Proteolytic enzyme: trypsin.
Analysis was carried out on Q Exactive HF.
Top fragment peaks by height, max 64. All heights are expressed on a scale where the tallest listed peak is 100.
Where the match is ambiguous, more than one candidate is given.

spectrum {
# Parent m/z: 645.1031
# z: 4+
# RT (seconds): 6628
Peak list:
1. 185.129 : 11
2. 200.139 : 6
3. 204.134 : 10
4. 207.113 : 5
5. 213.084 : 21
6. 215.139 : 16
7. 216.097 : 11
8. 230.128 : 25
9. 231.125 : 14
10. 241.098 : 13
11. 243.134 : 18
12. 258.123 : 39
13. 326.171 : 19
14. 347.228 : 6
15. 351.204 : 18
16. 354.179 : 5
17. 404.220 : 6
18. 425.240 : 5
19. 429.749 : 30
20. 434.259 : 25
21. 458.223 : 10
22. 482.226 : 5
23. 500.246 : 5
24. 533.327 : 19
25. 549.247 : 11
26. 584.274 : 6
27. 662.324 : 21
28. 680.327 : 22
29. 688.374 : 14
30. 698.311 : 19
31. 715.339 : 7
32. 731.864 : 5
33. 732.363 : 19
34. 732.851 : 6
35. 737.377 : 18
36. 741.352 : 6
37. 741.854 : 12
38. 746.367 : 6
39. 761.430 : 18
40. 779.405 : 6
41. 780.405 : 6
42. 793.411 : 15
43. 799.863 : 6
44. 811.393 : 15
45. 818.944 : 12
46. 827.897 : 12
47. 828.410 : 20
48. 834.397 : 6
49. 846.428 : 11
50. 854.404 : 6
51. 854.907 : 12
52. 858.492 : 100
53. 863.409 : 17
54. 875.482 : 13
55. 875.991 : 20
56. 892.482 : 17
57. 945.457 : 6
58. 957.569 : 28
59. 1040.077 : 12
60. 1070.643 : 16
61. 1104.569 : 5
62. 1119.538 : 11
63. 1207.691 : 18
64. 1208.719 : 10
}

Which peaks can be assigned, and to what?
* 347.228 = y3
* 434.259 = y4
* 533.327 = y5
* 761.430 = y7
* 858.492 = y8
* 429.749 = y8++
* 957.569 = y9
* 1070.643 = y10
* 1207.691 = y11
* 818.944 = y15++
* 875.482 = y16++
* 258.123 = b2
* 500.246 = b4
* 715.339 = b6
* 828.410 = b7
* 698.311 = b6-NH3
* 811.393 = b7-NH3
* 230.128 = a2
* 185.129 = int. AI
* 215.139 = int. IE-CO
* 216.097 = int. TN
* 243.134 = int. IE
* 326.171 = int. PDI
* 425.240 = int. IVPD
* 458.223 = int. IETN
* 875.991 = y16++ iso1

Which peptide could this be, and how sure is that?
WAIETNILEDGKHIVPDIVSSIK (confident, 99%)